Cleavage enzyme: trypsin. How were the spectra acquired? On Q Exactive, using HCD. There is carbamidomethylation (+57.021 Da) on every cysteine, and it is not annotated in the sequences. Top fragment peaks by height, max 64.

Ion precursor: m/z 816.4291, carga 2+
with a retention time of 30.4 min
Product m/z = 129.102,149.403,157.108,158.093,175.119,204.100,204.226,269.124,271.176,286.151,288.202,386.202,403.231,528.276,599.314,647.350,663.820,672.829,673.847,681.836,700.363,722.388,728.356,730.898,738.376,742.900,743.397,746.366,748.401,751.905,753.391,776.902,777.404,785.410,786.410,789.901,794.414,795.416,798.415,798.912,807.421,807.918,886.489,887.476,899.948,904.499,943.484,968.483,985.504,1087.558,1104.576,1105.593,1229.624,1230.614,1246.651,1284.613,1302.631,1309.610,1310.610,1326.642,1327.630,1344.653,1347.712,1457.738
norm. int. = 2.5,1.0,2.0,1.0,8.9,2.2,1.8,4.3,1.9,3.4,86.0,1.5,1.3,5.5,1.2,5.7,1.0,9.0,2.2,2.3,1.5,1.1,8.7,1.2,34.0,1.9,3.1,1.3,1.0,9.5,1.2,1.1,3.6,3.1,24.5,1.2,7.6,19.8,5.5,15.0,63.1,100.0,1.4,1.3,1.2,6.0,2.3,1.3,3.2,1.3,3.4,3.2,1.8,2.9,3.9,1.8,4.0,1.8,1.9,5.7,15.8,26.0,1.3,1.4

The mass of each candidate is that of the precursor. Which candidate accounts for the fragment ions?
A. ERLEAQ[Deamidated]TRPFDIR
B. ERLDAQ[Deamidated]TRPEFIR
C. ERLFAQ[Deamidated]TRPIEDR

Answer: A
Totals of matched b and y ions: 16 for A, 8 for B and 6 for C.

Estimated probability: 99%
Fragment assignments: y1 175.12 | y2 288.20 | y3 403.23 | y5 647.35 | y7 904.50 | y9 1104.58 | y12 2+ 751.91 | b2 286.15 | b4 528.28 | b5 599.31 | b6 728.36 | b8 985.50 | b10 1229.62 | b11 1344.65 | b11 2+ 672.83 | b12 1457.74 | y1-H2O 157.11 | y1-NH3 158.09 | y2-NH3 271.18 | y3-NH3 386.20 | y7-H2O 886.49 | y7-NH3 887.48 | y9-NH3 1087.56 | y12-H2O 2+ 742.90 | y12-NH3 2+ 743.40 | b2-NH3 269.12 | b8-NH3 968.48 | b11-H2O 1326.64 | b11-NH3 1327.63 | b11-H2O 2+ 663.82 | a6 700.36 | precursor-H2O 2+ 807.42 | precursor-NH3 2+ 807.92